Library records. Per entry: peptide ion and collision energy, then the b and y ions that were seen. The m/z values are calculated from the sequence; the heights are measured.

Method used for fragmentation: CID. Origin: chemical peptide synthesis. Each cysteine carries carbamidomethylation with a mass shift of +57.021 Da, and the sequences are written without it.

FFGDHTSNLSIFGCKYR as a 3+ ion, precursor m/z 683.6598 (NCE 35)
295.144: 7 (b2)
338.182: 7 (y2)
342.168: 7 (y5^2)
352.166: 4 (b3)
353.153: 5 (b6^2)
415.703: 18 (y6^2)
453.691: 2 (b8^2)
466.277: 12 (y3)
467.193: 8 (b4)
472.245: 16 (y7^2)
510.233: 7 (b9^2)
515.761: 8 (y8^2)
553.749: 14 (b10^2)
572.303: 10 (y9^2)
604.251: 15 (b5)
610.291: 6 (b11^2)
626.308: 17 (y4)
629.324: 17 (y10^2)
672.840: 60 (y11^2)
683.329: 1 (y5)
705.299: 7 (b6)
712.336: 7 (b13^2)
723.364: 33 (y12^2)
791.893: 52 (y13^2)
792.331: 52 (b7)
792.351: 52 (b14^2)
830.398: 74 (y6)
849.407: 13 (y14^2)
856.398: 3 (b15^2)
877.918: 100 (y15^2)
906.374: 4 (b8)
937.930: 7 (b16^2)
943.482: 18 (y7)
951.452: 34 (y16^2)
1019.458: 6 (b9)
1030.514: 10 (y8)
1106.490: 8 (b10)
1143.598: 1 (y9)
1219.574: 5 (b11)
1257.641: 1 (y10)
1344.673: 1 (y11)
1366.643: 1 (b12)
1423.664: 1 (b13)
1445.721: 1 (y12)
1582.779: 1 (y13)

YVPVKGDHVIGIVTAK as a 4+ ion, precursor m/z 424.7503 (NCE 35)
147.113: 1 (y1)
160.102: 1 (y3^2)
209.637: 1 (y4^2)
218.150: 1 (y2)
263.139: 8 (b2)
266.179: 1 (y5^2)
294.181: 1 (b5^2)
294.689: 1 (y6^2)
299.492: 1 (b8^3)
313.199: 1 (y9^3)
319.198: 2 (y3)
332.515: 1 (b9^3)
351.231: 1 (y7^2)
351.541: 1 (y10^3)
360.192: 1 (b3)
370.210: 2 (b10^3)
370.549: 2 (y11^3)
380.205: 1 (b7^2)
389.217: 1 (b11^3)
400.766: 1 (y8^2)
418.266: 2 (y4)
426.912: 1 (b12^3)
446.270: 1 (y13^3)
448.735: 2 (b8^2)
459.260: 1 (b4)
469.295: 1 (y9^2)
478.621: 100 (y14^3)
493.617: 1 (b14^3)
498.269: 1 (b9^2)
511.643: 3 (y15^3)
517.296: 1 (b15^3)
526.809: 1 (y10^2)
531.350: 1 (y5)
554.811: 1 (b10^2)
555.319: 1 (y11^2)
583.322: 2 (b11^2)
587.355: 1 (b5)
588.372: 5 (y6)
619.367: 2 (y12^2)
639.864: 3 (b12^2)
644.377: 1 (b6)
668.901: 1 (y13^2)
689.398: 1 (b13^2)
701.456: 2 (y7)
717.427: 1 (y14^2)
739.922: 1 (b14^2)
759.404: 1 (b7)
775.440: 1 (b15^2)
800.524: 1 (y8)
896.462: 1 (b8)
937.583: 1 (y9)
995.531: 1 (b9)
1165.636: 1 (b11)

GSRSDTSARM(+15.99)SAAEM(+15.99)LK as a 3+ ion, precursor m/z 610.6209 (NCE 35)
194.601: 1 (b4^2)
204.120: 1 (y3^2)
252.114: 1 (b5^2)
260.197: 10 (y2)
301.162: 4 (b3)
302.638: 2 (b6^2)
304.160: 4 (y5^2)
346.154: 4 (b7^2)
383.194: 2 (y7^2)
388.194: 4 (b4)
407.232: 16 (y3)
456.712: 5 (y8^2)
459.723: 15 (b9^2)
503.221: 100 (b5)
533.241: 14 (b10^2)
534.762: 8 (y9^2)
536.275: 10 (y4)
570.281: 23 (y10^2)
576.757: 12 (b11^2)
604.269: 68 (b6)
647.794: 33 (b13^2)
664.321: 70 (y12^2)
678.349: 9 (y6)
691.301: 9 (b7)
712.315: 77 (b14^2)
721.834: 15 (y13^2)
762.338: 5 (b8)
765.350: 19 (y14^2)
765.381: 19 (y7)
785.833: 56 (b15^2)
842.375: 46 (b16^2)
843.401: 21 (y15^2)
912.417: 5 (y8)
918.439: 3 (b9)
1065.474: 1 (b10)
1223.543: 1 (b12)
1226.587: 1 (y11)

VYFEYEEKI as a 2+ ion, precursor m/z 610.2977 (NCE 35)
260.197: 5 (y2)
263.139: 26 (b2)
341.176: 1 (y5^2)
389.239: 5 (y3)
405.698: 1 (y6^2)
410.207: 8 (b3)
479.232: 19 (y7^2)
518.282: 7 (y4)
539.250: 11 (b4)
544.750: 24 (b8^2)
560.763: 6 (y8^2)
681.345: 17 (y5)
702.313: 9 (b5)
810.388: 18 (y6)
831.356: 8 (b6)
957.456: 100 (y7)
960.399: 23 (b7)
1088.494: 24 (b8)
1120.520: 7 (y8)

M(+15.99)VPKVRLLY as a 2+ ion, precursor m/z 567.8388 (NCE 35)
182.081: 2 (y1)
247.111: 13 (b2)
286.167: 1 (b5^2)
295.165: 1 (y2)
332.213: 1 (y5^2)
344.164: 1 (b3)
364.218: 1 (b6^2)
396.261: 1 (y6^2)
408.249: 1 (y3)
420.760: 4 (b7^2)
444.787: 100 (y7^2)
472.259: 1 (b4)
477.302: 11 (b8^2)
494.321: 1 (y8^2)
564.350: 1 (y4)
571.327: 1 (b5)
663.419: 9 (y5)
727.428: 1 (b6)
791.514: 2 (y6)
840.512: 1 (b7)
888.567: 95 (y7)
953.596: 1 (b8)
987.635: 1 (y8)

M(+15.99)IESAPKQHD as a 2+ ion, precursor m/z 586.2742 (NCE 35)
261.127: 32 (b2)
271.104: 12 (y2)
312.659: 1 (y5^2)
348.177: 1 (y6^2)
390.169: 48 (b3)
391.693: 2 (y7^2)
399.162: 5 (y3)
451.226: 1 (b8^2)
456.215: 15 (y8^2)
477.201: 10 (b4)
512.757: 8 (y9^2)
519.755: 62 (b9^2)
527.257: 4 (y4)
548.238: 12 (b5)
624.310: 100 (y5)
645.291: 1 (b6)
695.347: 22 (y6)
773.386: 3 (b7)
782.379: 66 (y7)
901.445: 21 (b8)
911.422: 59 (y8)
1024.506: 2 (y9)
1038.504: 1 (b9)

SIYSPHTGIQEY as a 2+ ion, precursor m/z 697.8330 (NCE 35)
201.123: 1 (b2)
311.124: 3 (y2)
364.187: 7 (b3)
422.203: 2 (b8^2)
424.201: 1 (y7^2)
439.182: 3 (y3)
451.219: 5 (b4)
472.727: 4 (y8^2)
516.243: 2 (y9^2)
542.775: 2 (b10^2)
548.271: 4 (b5)
552.266: 2 (y4)
597.775: 100 (y10^2)
607.296: 32 (b11^2)
609.288: 1 (y5)
654.317: 2 (y11^2)
685.330: 2 (b6)
710.336: 1 (y6)
786.378: 2 (b7)
843.400: 1 (b8)
847.394: 4 (y7)
944.447: 16 (y8)
956.484: 7 (b9)
1031.479: 26 (y9)
1084.542: 15 (b10)
1194.543: 18 (y10)
1213.585: 3 (b11)

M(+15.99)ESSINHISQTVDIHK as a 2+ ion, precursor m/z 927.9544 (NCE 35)
277.085: 3 (b2)
284.172: 10 (y2)
364.117: 4 (b3)
397.256: 39 (y3)
451.149: 2 (b4)
464.713: 1 (b8^2)
508.229: 1 (b9^2)
512.283: 23 (y4)
520.790: 1 (y9^2)
564.233: 2 (b5)
589.320: 2 (y10^2)
611.351: 10 (y5)
622.782: 1 (b11^2)
646.341: 4 (y11^2)
672.317: 1 (b12^2)
678.276: 5 (b6)
702.883: 1 (y12^2)
712.399: 24 (y6)
729.830: 18 (b13^2)
746.399: 17 (y13^2)
786.372: 3 (b14^2)
789.915: 69 (y14^2)
815.335: 36 (b7)
840.457: 20 (y7)
854.437: 3 (y15^2)
854.902: 100 (b15^2)
928.419: 1 (b8)
1015.451: 10 (b9)
1040.573: 36 (y9)
1143.510: 15 (b10)
1177.632: 33 (y10)
1244.558: 6 (b11)
1291.675: 40 (y11)
1343.626: 18 (b12)
1404.759: 5 (y12)
1458.653: 64 (b13)
1491.791: 5 (y13)
1571.737: 50 (b14)
1578.823: 3 (y14)
1707.866: 1 (y15)
1708.796: 3 (b15)

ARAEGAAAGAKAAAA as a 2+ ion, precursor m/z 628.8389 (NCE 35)
228.146: 3 (b2)
232.129: 1 (y3)
280.164: 1 (y7^2)
299.183: 2 (b3)
303.166: 1 (y4)
314.164: 2 (b7^2)
349.683: 1 (b8^2)
378.193: 3 (b9^2)
415.230: 1 (y11^2)
428.225: 13 (b4)
431.261: 8 (y5)
477.759: 9 (b11^2)
485.247: 3 (b5)
502.298: 2 (y6)
513.278: 84 (b12^2)
548.797: 83 (b13^2)
556.284: 19 (b6)
559.320: 6 (y7)
584.315: 43 (b14^2)
593.320: 9 (y14^2)
698.358: 54 (b8)
701.394: 2 (y9)
755.379: 22 (b9)
772.431: 2 (y10)
826.417: 100 (b10)
829.453: 7 (y11)
954.512: 18 (b11)
958.495: 1 (y12)
1025.549: 3 (b12)
1029.532: 2 (y13)
1096.586: 1 (b13)

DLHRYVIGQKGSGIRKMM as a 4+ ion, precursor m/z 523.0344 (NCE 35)
150.058: 1 (y1)
174.764: 1 (b4^3)
189.103: 1 (y4^3)
205.101: 1 (y3^2)
226.798: 1 (y5^3)
229.118: 1 (b2)
229.119: 1 (b5^3)
261.643: 1 (b4^2)
262.142: 1 (b6^3)
274.816: 1 (y7^3)
281.099: 1 (y2)
283.151: 1 (y4^2)
299.836: 1 (b7^3)
336.521: 1 (y9^3)
343.174: 6 (b5^2)
366.177: 2 (b3)
368.204: 1 (y6^2)
392.709: 13 (b6^2)
398.214: 5 (y11^3)
404.228: 1 (b10^3)
409.194: 1 (y3)
411.720: 1 (y7^2)
423.235: 1 (b11^3)
435.909: 7 (y12^3)
440.231: 6 (y8^2)
449.251: 9 (b7^2)
452.246: 1 (b12^3)
468.932: 1 (y13^3)
471.253: 1 (b13^3)
477.761: 3 (b8^2)
504.278: 8 (y9^2)
508.948: 2 (b14^3)
541.791: 3 (b9^2)
560.981: 1 (b15^3)
565.295: 1 (y4)
568.307: 2 (y10^2)
575.320: 14 (y15^3)
596.818: 27 (y11^2)
603.680: 5 (b16^3)
605.838: 3 (b10^2)
621.006: 52 (y16^3)
647.360: 19 (b17^3)
653.360: 100 (y12^2)
677.865: 1 (b12^2)
685.342: 4 (b5)
702.894: 4 (y13^2)
706.376: 1 (b13^2)
735.400: 1 (y6)
762.918: 1 (b14^2)
784.410: 8 (b6)
784.426: 8 (y14^2)
822.432: 1 (y7)
862.477: 1 (y15^2)
879.454: 4 (y8)
897.494: 3 (b7)
954.516: 1 (b8)
970.536: 1 (b17^2)
987.548: 1 (y17^2)
1007.549: 1 (y9)
1082.574: 1 (b9)
1135.607: 1 (y10)
1210.669: 1 (b10)

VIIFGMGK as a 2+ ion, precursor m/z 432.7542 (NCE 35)
147.113: 1 (y1)
204.134: 1 (y2)
213.160: 33 (b2)
270.136: 1 (y5^2)
326.244: 9 (b3)
335.175: 1 (y3)
383.220: 1 (y7^2)
392.196: 6 (y4)
473.312: 2 (b4)
530.334: 1 (b5)
539.265: 15 (y5)
652.349: 100 (y6)
661.374: 1 (b6)
718.396: 1 (b7)
765.433: 2 (y7)